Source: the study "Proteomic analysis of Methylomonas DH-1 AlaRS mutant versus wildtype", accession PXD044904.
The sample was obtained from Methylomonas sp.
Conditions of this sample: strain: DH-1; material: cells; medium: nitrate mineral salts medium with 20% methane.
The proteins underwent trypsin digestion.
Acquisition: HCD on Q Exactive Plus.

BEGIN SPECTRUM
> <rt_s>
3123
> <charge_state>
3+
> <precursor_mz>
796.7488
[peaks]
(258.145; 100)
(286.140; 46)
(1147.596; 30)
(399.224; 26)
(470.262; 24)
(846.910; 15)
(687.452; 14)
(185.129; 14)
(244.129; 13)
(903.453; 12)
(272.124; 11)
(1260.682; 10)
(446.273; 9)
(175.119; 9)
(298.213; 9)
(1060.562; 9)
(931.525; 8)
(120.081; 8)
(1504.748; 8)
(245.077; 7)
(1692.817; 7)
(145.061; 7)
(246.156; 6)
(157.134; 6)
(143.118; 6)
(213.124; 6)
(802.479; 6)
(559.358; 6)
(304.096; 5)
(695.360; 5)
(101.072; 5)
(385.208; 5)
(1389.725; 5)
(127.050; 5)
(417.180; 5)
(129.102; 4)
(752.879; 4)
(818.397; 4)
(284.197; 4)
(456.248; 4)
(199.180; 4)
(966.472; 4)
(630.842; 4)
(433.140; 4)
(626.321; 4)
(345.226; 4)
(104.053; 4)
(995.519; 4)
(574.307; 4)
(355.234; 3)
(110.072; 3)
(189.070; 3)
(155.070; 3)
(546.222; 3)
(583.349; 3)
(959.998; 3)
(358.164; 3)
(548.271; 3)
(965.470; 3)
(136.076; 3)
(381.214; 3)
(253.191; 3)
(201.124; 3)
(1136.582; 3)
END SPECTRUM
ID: [Carbamidomethyl]-DIIAILGMDELSEEDKLTVAR (favoured, 65%) / D[Carbamidomethyl]IIAILGMDELSEEDKLTVAR (outside chance, 5%)
The peaks do not settle the modification site.
Assigned peaks under the best match: 104.053 imm. M; 145.061 a1; 157.134 IA-28 internal; 175.119 y1; 185.129 IA internal; 189.070 GM internal; 201.124 LS internal; 244.129 DK internal; 245.077 DE internal; 246.156 y2; 258.145 a2; 284.197 ILG internal; 286.140 b2; 298.213 IIA internal; 304.096 GMD internal; 345.226 y3; 355.234 AILG internal; 358.164 DEL internal; 381.214 b3-18; 399.224 b3; 417.180 LGMD internal; 433.140 GMDE internal; 446.273 y4; 470.262 b4; 559.358 y5; 574.307 y10(2+); 583.349 b5; 630.842 y11(2+); 687.452 y6; 695.360 y12(2+); 752.879 y13(2+); 802.479 y7; 818.397 y14(2+); 846.910 y15(2+); 903.453 y16(2+); 931.525 y8; 959.998 y17(2+); 995.519 y18(2+); 1060.562 y9; 1147.596 y10; 1260.682 y11; 1389.725 y12; 1504.748 y13; 1692.817 y15